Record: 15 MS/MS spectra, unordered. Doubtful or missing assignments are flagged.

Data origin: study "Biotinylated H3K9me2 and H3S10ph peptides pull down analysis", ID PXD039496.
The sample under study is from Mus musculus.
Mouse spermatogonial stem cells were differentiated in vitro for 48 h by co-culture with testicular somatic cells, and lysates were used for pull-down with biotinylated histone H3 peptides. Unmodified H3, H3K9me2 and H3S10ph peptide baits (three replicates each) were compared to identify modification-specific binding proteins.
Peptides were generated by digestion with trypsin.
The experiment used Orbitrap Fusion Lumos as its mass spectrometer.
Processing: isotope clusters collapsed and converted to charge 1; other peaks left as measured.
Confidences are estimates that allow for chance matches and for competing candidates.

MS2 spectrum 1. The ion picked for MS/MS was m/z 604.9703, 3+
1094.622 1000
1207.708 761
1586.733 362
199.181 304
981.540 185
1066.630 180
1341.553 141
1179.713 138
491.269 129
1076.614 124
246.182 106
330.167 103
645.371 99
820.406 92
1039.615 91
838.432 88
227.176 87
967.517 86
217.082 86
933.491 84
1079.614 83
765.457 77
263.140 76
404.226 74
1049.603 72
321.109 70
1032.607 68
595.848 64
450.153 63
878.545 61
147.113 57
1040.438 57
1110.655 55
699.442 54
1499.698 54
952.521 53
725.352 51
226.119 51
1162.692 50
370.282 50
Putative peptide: LISGAEDGHIC(+57.02)IWDVK [85%]
Explained intensity: 22%
Measured neutral mass: 1811.889 Da
Cleavage: one end was not made by the enzyme
Assignments:
1094.622 1000 (?)
1207.708 761 (?)
1586.733 362 (y14)
199.181 304 (a2)
981.540 185 (?)
1066.630 180 (?)
1341.553 141 (?)
1179.713 138 (?)
491.269 129 (?)
1076.614 124 (?)
246.182 106 (y2)
330.167 103 (?)
645.371 99 (?)
820.406 92 (y6)
1039.615 91 (?)
838.432 88 (?)
227.176 87 (b2)
967.517 86 (?)
217.082 86 (?)
933.491 84 (y7)
1079.614 83 (?)
765.457 77 (?)
263.140 76 (?)
404.226 74 (?)
1049.603 72 (?)
321.109 70 (?)
1032.607 68 (?)
595.848 64 (?)
450.153 63 (?)
878.545 61 (?)
147.113 57 (y1)
1040.438 57 (?)
1110.655 55 (?)
699.442 54 (?)
1499.698 54 (y13)
952.521 53 (?)
725.352 51 (b8-H2O)
226.119 51 (?)
1162.692 50 (?)
370.282 50 (?)

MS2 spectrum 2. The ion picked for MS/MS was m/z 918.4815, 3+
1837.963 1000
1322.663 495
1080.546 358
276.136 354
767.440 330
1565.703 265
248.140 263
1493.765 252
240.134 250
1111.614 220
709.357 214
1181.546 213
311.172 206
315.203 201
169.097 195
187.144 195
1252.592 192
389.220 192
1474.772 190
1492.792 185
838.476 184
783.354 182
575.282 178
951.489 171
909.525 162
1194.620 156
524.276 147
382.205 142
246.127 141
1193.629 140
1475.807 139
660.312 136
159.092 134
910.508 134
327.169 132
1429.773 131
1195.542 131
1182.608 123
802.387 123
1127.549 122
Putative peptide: (+57.02)-AFLADPSAFAAAAPAAAATTAAPAAAAAPAK [40%]
Measured neutral mass: 2752.423 Da
Assignments:
1837.963 1000 (?)
1322.663 495 (?)
1080.546 358 (?)
276.136 354 (b2)
767.440 330 (y9)
1565.703 265 (?)
248.140 263 (a2)
1493.765 252 (?)
240.134 250 (internal AAP)
1111.614 220 (y13)
709.357 214 (?)
1181.546 213 (?)
311.172 206 (internal AAAP)
315.203 201 (y3)
169.097 195 (?)
187.144 195 (?)
1252.592 192 (?)
389.220 192 (b3)
1474.772 190 (?)
1492.792 185 (y18)
838.476 184 (y10)
783.354 182 (?)
575.282 178 (b5)
951.489 171 (?)
909.525 162 (y11)
1194.620 156 (?)
524.276 147 (?)
382.205 142 (?)
246.127 141 (?)
1193.629 140 (?)
1475.807 139 (y18-NH3)
660.312 136 (?)
159.092 134 (?)
910.508 134 (?)
327.169 132 (?)
1429.773 131 (?)
1195.542 131 (?)
1182.608 123 (?)
802.387 123 (?)
1127.549 122 (?)

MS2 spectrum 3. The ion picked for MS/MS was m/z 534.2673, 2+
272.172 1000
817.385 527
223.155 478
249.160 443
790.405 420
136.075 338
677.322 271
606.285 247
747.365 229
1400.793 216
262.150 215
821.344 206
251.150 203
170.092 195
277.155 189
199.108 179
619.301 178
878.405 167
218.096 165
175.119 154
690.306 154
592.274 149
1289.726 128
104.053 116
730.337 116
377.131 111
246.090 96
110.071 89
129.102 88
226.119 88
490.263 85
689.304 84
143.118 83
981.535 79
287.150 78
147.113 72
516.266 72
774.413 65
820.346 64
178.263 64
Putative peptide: HIPQWGSDK [50%]
Measured neutral mass: 1066.520 Da
Assignments:
272.172 1000 (?)
817.385 527 (y7)
223.155 478 (a2)
249.160 443 (?)
790.405 420 (?)
136.075 338 (?)
677.322 271 (?)
606.285 247 (?)
747.365 229 (?)
1400.793 216 (?)
262.150 215 (?)
821.344 206 (?)
251.150 203 (b2)
170.092 195 (?)
277.155 189 (?)
199.108 179 (?)
619.301 178 (?)
878.405 167 (?)
218.096 165 (?)
175.119 154 (?)
690.306 154 (?)
592.274 149 (y5)
1289.726 128 (?)
104.053 116 (?)
730.337 116 (?)
377.131 111 (?)
246.090 96 (?)
110.071 89 (imm. H)
129.102 88 (y1-H2O)
226.119 88 (?)
490.263 85 (?)
689.304 84 (?)
143.118 83 (?)
981.535 79 (?)
287.150 78 (?)
147.113 72 (y1)
516.266 72 (?)
774.413 65 (?)
820.346 64 (?)
178.263 64 (?)

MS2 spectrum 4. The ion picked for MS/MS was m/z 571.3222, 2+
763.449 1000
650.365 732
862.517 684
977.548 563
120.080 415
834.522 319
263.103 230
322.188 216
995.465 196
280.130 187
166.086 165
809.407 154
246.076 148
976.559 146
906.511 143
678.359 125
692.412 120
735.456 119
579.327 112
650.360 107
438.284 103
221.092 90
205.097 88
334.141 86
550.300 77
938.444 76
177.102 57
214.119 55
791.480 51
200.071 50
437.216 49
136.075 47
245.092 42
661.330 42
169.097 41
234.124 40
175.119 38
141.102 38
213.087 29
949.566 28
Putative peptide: APIRPDIVNF [99%]
Explained intensity: 55%
Measured neutral mass: 1140.630 Da
Cleavage: one end was not made by the enzyme
Assignments:
763.449 1000 (b7)
650.365 732 (?)
862.517 684 (b8)
977.548 563 (?)
120.080 415 (imm. F)
834.522 319 (a8)
263.103 230 (y2-NH3)
322.188 216 (?)
995.465 196 (?)
280.130 187 (y2)
166.086 165 (y1)
809.407 154 (?)
246.076 148 (?)
976.559 146 (b9)
906.511 143 (?)
678.359 125 (?)
692.412 120 (internal PIRPDI)
735.456 119 (a7)
579.327 112 (internal PIRPD)
650.360 107 (b6)
438.284 103 (b4)
221.092 90 (?)
205.097 88 (?)
334.141 86 (?)
550.300 77 (?)
938.444 76 (?)
177.102 57 (?)
214.119 55 (internal VN)
791.480 51 (?)
200.071 50 (?)
437.216 49 (?)
136.075 47 (?)
245.092 42 (?)
661.330 42 (?)
169.097 41 (b2)
234.124 40 (?)
175.119 38 (?)
141.102 38 (a2)
213.087 29 (internal PD)
949.566 28 (?)

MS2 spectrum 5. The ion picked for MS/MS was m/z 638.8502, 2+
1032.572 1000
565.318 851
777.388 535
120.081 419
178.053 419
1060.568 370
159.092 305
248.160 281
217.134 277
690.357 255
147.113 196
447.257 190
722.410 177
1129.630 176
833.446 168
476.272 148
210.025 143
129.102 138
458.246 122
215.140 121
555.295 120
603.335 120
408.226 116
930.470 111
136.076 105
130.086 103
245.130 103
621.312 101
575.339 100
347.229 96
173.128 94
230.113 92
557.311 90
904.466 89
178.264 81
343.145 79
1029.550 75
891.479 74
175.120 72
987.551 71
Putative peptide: FPKAE(-18.01)FVEVTK [90%]
Explained intensity: 58%
Measured neutral mass: 1275.686 Da
Assignments:
1032.572 1000 (y9)
565.318 851 (y10^2)
777.388 535 (?)
120.081 419 (imm. F)
178.053 419 (?)
1060.568 370 (?)
159.092 305 (?)
248.160 281 (y2)
217.134 277 (a2)
690.357 255 (?)
147.113 196 (y1)
447.257 190 (?)
722.410 177 (y6)
1129.630 176 (y10)
833.446 168 (y7)
476.272 148 (y4)
210.025 143 (?)
129.102 138 (y1-H2O)
458.246 122 (?)
215.140 121 (?)
555.295 120 (b5)
603.335 120 (?)
408.226 116 (y7-H2O^2)
930.470 111 (b8)
136.076 105 (?)
130.086 103 (y1-NH3)
245.130 103 (b2)
621.312 101 (?)
575.339 100 (y5)
347.229 96 (y3)
173.128 94 (?)
230.113 92 (?)
557.311 90 (?)
904.466 89 (y8)
178.264 81 (?)
343.145 79 (?)
1029.550 75 (b9)
891.479 74 (?)
175.120 72 (?)
987.551 71 (?)

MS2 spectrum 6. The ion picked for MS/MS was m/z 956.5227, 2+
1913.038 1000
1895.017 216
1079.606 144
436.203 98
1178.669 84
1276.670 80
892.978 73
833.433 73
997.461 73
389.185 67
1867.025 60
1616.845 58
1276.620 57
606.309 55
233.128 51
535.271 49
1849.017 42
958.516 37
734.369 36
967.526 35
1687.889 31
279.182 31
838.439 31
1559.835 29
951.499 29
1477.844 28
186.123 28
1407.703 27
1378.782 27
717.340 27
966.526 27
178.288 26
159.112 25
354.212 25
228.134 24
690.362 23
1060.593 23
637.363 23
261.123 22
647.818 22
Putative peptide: KPAGPSVSELIVQAVSS(+27.99)SK [15%]; KPAGPSVSELIVQAVS(+27.99)SSK [15%]; KPAGPSVSELIVQAVSSS(+27.99)K [15%]
Same sequence; the site is what is uncertain.
Measured neutral mass: 1911.031 Da
Assignments, assuming the first:
1913.038 1000 (?)
1895.017 216 (?)
1079.606 144 (b11)
436.203 98 (y4)
1178.669 84 (b12)
1276.670 80 (?)
892.978 73 (?)
833.433 73 (y8)
997.461 73 (?)
389.185 67 (?)
1867.025 60 (?)
1616.845 58 (?)
1276.620 57 (?)
606.309 55 (y6)
233.128 51 (?)
535.271 49 (y5)
1849.017 42 (?)
958.516 37 (?)
734.369 36 (y7)
967.526 35 (?)
1687.889 31 (?)
279.182 31 (b3-H2O)
838.439 31 (?)
1559.835 29 (?)
951.499 29 (?)
1477.844 28 (?)
186.123 28 (?)
1407.703 27 (?)
1378.782 27 (?)
717.340 27 (y7-NH3)
966.526 27 (b10)
178.288 26 (?)
159.112 25 (?)
354.212 25 (b4)
228.134 24 (?)
690.362 23 (?)
1060.593 23 (?)
637.363 23 (b7)
261.123 22 (?)
647.818 22 (?)

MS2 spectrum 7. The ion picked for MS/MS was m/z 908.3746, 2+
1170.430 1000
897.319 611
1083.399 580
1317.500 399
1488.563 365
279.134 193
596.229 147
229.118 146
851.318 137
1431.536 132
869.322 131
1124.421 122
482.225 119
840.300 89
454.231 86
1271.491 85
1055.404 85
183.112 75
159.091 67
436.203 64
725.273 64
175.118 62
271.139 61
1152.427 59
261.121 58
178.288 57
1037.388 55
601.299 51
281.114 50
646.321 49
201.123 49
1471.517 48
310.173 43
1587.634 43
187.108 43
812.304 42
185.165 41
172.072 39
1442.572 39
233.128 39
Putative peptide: LDVGNFSWGS(+27.99)EC(+57.02)C(+57.02)TR [60%]; LDVGNFS(+27.99)WGSEC(+57.02)C(+57.02)TR [25%]
Same sequence; the site is what is uncertain.
Measured neutral mass: 1814.735 Da
Assignments, assuming the first:
1170.430 1000 (y9)
897.319 611 (y7)
1083.399 580 (y8)
1317.500 399 (y10)
1488.563 365 (y12)
279.134 193 (?)
596.229 147 (y4)
229.118 146 (b2)
851.318 137 (?)
1431.536 132 (y11)
869.322 131 (?)
1124.421 122 (?)
482.225 119 (b5-NH3)
840.300 89 (y6)
454.231 86 (?)
1271.491 85 (?)
1055.404 85 (?)
183.112 75 (?)
159.091 67 (imm. W)
436.203 64 (?)
725.273 64 (y5)
175.118 62 (y1)
271.139 61 (internal VGN)
1152.427 59 (y9-H2O)
261.121 58 (?)
178.288 57 (?)
1037.388 55 (?)
601.299 51 (?)
281.114 50 (?)
646.321 49 (b6)
201.123 49 (a2)
1471.517 48 (?)
310.173 43 (b3-H2O)
1587.634 43 (y13)
187.108 43 (?)
812.304 42 (?)
185.165 41 (?)
172.072 39 (internal GN)
1442.572 39 (?)
233.128 39 (?)

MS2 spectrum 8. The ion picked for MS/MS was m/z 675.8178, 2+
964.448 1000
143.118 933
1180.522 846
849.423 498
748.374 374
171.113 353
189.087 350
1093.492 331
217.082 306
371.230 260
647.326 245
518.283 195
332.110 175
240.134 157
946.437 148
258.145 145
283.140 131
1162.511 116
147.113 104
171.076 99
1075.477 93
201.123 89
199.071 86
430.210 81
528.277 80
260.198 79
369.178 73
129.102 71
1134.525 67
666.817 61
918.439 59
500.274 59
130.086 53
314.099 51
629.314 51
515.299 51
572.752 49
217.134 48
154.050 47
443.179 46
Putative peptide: GLSEDTTEET(+27.99)LK [90%]
Explained intensity: 91%
Measured neutral mass: 1349.621 Da
Assignments:
964.448 1000 (y8)
143.118 933 (a2)
1180.522 846 (y10)
849.423 498 (y7)
748.374 374 (y6)
171.113 353 (b2)
189.087 350 (internal SE-CO)
1093.492 331 (y9)
217.082 306 (internal SE)
371.230 260 (y3-H2O)
647.326 245 (y5)
518.283 195 (y4)
332.110 175 (internal SED)
240.134 157 (b3-H2O)
946.437 148 (y8-H2O)
258.145 145 (b3)
283.140 131 (?)
1162.511 116 (y10-H2O)
147.113 104 (y1)
171.076 99 (?)
1075.477 93 (y9-H2O)
201.123 89 (internal LS)
199.071 86 (internal SE-H2O)
430.210 81 (?)
528.277 80 (?)
260.198 79 (y2)
369.178 73 (b4-H2O)
129.102 71 (y1-H2O)
1134.525 67 (?)
666.817 61 (precursor-H2O^2)
918.439 59 (?)
500.274 59 (y4-H2O)
130.086 53 (y1-NH3)
314.099 51 (internal SED-H2O)
629.314 51 (y5-H2O)
515.299 51 (?)
572.752 49 (?)
217.134 48 (?)
154.050 47 (?)
443.179 46 (?)

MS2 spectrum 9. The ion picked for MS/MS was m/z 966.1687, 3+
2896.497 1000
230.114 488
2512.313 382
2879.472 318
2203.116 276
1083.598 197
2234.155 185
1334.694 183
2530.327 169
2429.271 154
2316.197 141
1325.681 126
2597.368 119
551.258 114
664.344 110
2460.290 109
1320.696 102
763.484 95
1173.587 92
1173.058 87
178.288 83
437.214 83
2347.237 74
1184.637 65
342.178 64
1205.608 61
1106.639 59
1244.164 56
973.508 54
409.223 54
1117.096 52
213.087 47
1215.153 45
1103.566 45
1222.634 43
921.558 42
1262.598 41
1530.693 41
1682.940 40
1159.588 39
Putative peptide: LGEHNIN(-17.03)VLEGNEQFIDAANIIKHPK [30%]
Measured neutral mass: 2895.484 Da
Assignments:
2896.497 1000 (precursor)
230.114 488 (?)
2512.313 382 (?)
2879.472 318 (?)
2203.116 276 (?)
1083.598 197 (?)
2234.155 185 (?)
1334.694 183 (?)
2530.327 169 (?)
2429.271 154 (?)
2316.197 141 (?)
1325.681 126 (?)
2597.368 119 (y23)
551.258 114 (b5)
664.344 110 (b6)
2460.290 109 (y22)
1320.696 102 (?)
763.484 95 (?)
1173.587 92 (?)
1173.058 87 (?)
178.288 83 (?)
437.214 83 (b4)
2347.237 74 (?)
1184.637 65 (?)
342.178 64 (?)
1205.608 61 (?)
1106.639 59 (y10)
1244.164 56 (?)
973.508 54 (b9)
409.223 54 (a4)
1117.096 52 (y20^2)
213.087 47 (?)
1215.153 45 (?)
1103.566 45 (?)
1222.634 43 (?)
921.558 42 (?)
1262.598 41 (?)
1530.693 41 (b14)
1682.940 40 (?)
1159.588 39 (b11)

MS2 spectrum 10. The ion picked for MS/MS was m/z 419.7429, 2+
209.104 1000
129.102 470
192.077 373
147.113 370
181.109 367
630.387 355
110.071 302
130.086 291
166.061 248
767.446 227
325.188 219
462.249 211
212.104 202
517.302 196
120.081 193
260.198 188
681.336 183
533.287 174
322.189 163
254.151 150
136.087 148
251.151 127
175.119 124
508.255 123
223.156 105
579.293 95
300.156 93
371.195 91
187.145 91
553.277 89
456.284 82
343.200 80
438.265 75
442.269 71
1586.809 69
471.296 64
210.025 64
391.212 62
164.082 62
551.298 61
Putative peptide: AHLGT(+27.99)ALK [85%]
Explained intensity: 61%
Measured neutral mass: 837.471 Da
Assignments:
209.104 1000 (b2)
129.102 470 (y1-H2O)
192.077 373 (?)
147.113 370 (y1)
181.109 367 (a2)
630.387 355 (y6)
110.071 302 (imm. H)
130.086 291 (y1-NH3)
166.061 248 (?)
767.446 227 (y7)
325.188 219 (?)
462.249 211 (?)
212.104 202 (?)
517.302 196 (y5)
120.081 193 (?)
260.198 188 (y2)
681.336 183 (?)
533.287 174 (?)
322.189 163 (b3)
254.151 150 (?)
136.087 148 (?)
251.151 127 (internal HL)
175.119 124 (?)
508.255 123 (b5)
223.156 105 (internal HL-CO)
579.293 95 (b6)
300.156 93 (internal LGT(+27.99))
371.195 91 (internal LGT(+27.99)A)
187.145 91 (?)
553.277 89 (?)
456.284 82 (?)
343.200 80 (?)
438.265 75 (?)
442.269 71 (y4-H2O)
1586.809 69 (?)
471.296 64 (?)
210.025 64 (?)
391.212 62 (?)
164.082 62 (?)
551.298 61 (a6)

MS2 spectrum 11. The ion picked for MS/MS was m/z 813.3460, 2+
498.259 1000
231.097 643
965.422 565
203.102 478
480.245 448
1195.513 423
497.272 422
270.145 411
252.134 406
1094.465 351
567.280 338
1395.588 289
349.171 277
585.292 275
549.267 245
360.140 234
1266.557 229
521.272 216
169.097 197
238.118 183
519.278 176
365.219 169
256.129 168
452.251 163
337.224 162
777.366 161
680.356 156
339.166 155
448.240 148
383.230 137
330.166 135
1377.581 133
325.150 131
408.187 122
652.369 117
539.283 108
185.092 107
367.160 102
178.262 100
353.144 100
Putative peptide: TEEATEGMEEAVS(+27.99)SK [45%]; TEEATEGMEEAVSS(+27.99)K [45%]
Same sequence; the site is what is uncertain.
Measured neutral mass: 1624.677 Da
Assignments, assuming the first:
498.259 1000 (?)
231.097 643 (b2)
965.422 565 (y9)
203.102 478 (a2)
480.245 448 (?)
1195.513 423 (y11)
497.272 422 (?)
270.145 411 (?)
252.134 406 (?)
1094.465 351 (y10)
567.280 338 (?)
1395.588 289 (y13)
349.171 277 (y3)
585.292 275 (?)
549.267 245 (?)
360.140 234 (b3)
1266.557 229 (y12)
521.272 216 (?)
169.097 197 (?)
238.118 183 (?)
519.278 176 (y5)
365.219 169 (?)
256.129 168 (?)
452.251 163 (?)
337.224 162 (?)
777.366 161 (y7)
680.356 156 (?)
339.166 155 (?)
448.240 148 (y4)
383.230 137 (?)
330.166 135 (?)
1377.581 133 (y13-H2O)
325.150 131 (?)
408.187 122 (?)
652.369 117 (?)
539.283 108 (?)
185.092 107 (?)
367.160 102 (?)
178.262 100 (?)
353.144 100 (?)

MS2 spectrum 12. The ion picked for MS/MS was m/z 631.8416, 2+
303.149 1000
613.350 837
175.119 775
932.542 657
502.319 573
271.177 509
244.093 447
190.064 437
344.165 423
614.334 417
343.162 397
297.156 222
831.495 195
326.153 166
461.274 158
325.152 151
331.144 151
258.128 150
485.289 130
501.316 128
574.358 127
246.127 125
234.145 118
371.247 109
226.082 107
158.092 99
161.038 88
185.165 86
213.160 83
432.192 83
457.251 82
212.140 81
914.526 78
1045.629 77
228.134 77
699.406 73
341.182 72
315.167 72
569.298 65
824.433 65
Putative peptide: (+57.02)-C(+57.02)ITGTVLNISK [70%]
Measured neutral mass: 1261.669 Da
Assignments:
303.149 1000 (a2)
613.350 837 (?)
175.119 775 (?)
932.542 657 (y9)
502.319 573 (?)
271.177 509 (?)
244.093 447 (?)
190.064 437 (a1)
344.165 423 (?)
614.334 417 (?)
343.162 397 (?)
297.156 222 (internal NIS-H2O)
831.495 195 (y8)
326.153 166 (?)
461.274 158 (y4)
325.152 151 (?)
331.144 151 (b2)
258.128 150 (?)
485.289 130 (?)
501.316 128 (?)
574.358 127 (y5)
246.127 125 (?)
234.145 118 (y2)
371.247 109 (?)
226.082 107 (?)
158.092 99 (?)
161.038 88 (?)
185.165 86 (?)
213.160 83 (?)
432.192 83 (b3)
457.251 82 (?)
212.140 81 (?)
914.526 78 (y9-H2O)
1045.629 77 (y10)
228.134 77 (?)
699.406 73 (?)
341.182 72 (?)
315.167 72 (internal NIS)
569.298 65 (?)
824.433 65 (?)

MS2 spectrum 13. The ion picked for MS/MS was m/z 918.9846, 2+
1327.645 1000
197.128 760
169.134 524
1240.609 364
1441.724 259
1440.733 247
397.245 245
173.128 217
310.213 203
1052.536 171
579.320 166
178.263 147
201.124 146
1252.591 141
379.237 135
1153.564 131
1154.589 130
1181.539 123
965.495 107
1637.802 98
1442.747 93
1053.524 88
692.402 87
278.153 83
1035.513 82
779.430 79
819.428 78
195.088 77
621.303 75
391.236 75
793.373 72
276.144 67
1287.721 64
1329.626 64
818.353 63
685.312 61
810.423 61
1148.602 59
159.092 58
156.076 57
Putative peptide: SIPVISSTSS(+27.99)ASLSTLMK [80%]
Measured neutral mass: 1835.955 Da
Assignments:
1327.645 1000 (y13)
197.128 760 (internal PV)
169.134 524 (internal PV-CO)
1240.609 364 (y12)
1441.724 259 (y14 13C)
1440.733 247 (y14)
397.245 245 (b4)
173.128 217 (a2)
310.213 203 (internal IPV)
1052.536 171 (y10)
579.320 166 (y5)
178.263 147 (?)
201.124 146 (b2)
1252.591 141 (?)
379.237 135 (b4-H2O)
1153.564 131 (y11)
1154.589 130 (?)
1181.539 123 (?)
965.495 107 (y9)
1637.802 98 (?)
1442.747 93 (?)
1053.524 88 (?)
692.402 87 (y6)
278.153 83 (y2)
1035.513 82 (y10-NH3)
779.430 79 (y7)
819.428 78 (?)
195.088 77 (?)
621.303 75 (?)
391.236 75 (y3)
793.373 72 (?)
276.144 67 (?)
1287.721 64 (?)
1329.626 64 (?)
818.353 63 (?)
685.312 61 (?)
810.423 61 (y16-NH3^2)
1148.602 59 (?)
159.092 58 (?)
156.076 57 (?)

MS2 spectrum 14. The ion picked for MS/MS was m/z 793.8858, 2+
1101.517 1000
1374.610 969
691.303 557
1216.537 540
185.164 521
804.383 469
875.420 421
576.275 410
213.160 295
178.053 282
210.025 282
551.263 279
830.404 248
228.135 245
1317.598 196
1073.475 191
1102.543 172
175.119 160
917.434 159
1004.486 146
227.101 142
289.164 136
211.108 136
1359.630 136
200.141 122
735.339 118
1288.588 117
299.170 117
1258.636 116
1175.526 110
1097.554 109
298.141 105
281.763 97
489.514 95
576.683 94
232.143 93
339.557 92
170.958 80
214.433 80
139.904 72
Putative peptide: VLGTS(+27.99)PEAIDSAENR [90%]
Explained intensity: 65%
Measured neutral mass: 1585.757 Da
Assignments:
1101.517 1000 (y10)
1374.610 969 (y13)
691.303 557 (y6)
1216.537 540 (y11)
185.164 521 (a2)
804.383 469 (y7)
875.420 421 (y8)
576.275 410 (y5)
213.160 295 (b2)
178.053 282 (?)
210.025 282 (?)
551.263 279 (y10^2)
830.404 248 (?)
228.135 245 (?)
1317.598 196 (y12)
1073.475 191 (?)
1102.543 172 (?)
175.119 160 (y1)
917.434 159 (?)
1004.486 146 (?)
227.101 142 (internal PE)
289.164 136 (y2)
211.108 136 (?)
1359.630 136 (?)
200.141 122 (?)
735.339 118 (y14-H2O^2)
1288.588 117 (?)
299.170 117 (?)
1258.636 116 (?)
1175.526 110 (?)
1097.554 109 (?)
298.141 105 (internal PEA)
281.763 97 (?)
489.514 95 (?)
576.683 94 (?)
232.143 93 (?)
339.557 92 (?)
170.958 80 (?)
214.433 80 (?)
139.904 72 (?)

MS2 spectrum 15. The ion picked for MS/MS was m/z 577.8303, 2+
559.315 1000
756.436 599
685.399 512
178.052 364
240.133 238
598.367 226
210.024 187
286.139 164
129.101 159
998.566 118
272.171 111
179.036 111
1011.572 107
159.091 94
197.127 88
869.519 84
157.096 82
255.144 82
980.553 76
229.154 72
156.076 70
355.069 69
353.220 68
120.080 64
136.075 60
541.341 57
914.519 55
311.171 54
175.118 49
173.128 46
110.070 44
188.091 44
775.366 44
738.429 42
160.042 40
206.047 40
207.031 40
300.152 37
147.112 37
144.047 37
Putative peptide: GVT(+27.99)IASGGVLPR [90%]
Explained intensity: 42%
Measured neutral mass: 1153.646 Da
Assignments:
559.315 1000 (?)
756.436 599 (y8)
685.399 512 (y7)
178.052 364 (?)
240.133 238 (?)
598.367 226 (y6)
210.024 187 (?)
286.139 164 (b3)
129.101 159 (a2)
998.566 118 (y10)
272.171 111 (y2)
179.036 111 (?)
1011.572 107 (?)
159.091 94 (?)
197.127 88 (?)
869.519 84 (y9)
157.096 82 (b2)
255.144 82 (y2-NH3)
980.553 76 (?)
229.154 72 (?)
156.076 70 (?)
355.069 69 (?)
353.220 68 (?)
120.080 64 (?)
136.075 60 (?)
541.341 57 (y5)
914.519 55 (?)
311.171 54 (?)
175.118 49 (y1)
173.128 46 (?)
110.070 44 (?)
188.091 44 (?)
775.366 44 (?)
738.429 42 (y8-H2O)
160.042 40 (?)
206.047 40 (?)
207.031 40 (?)
300.152 37 (?)
147.112 37 (?)
144.047 37 (?)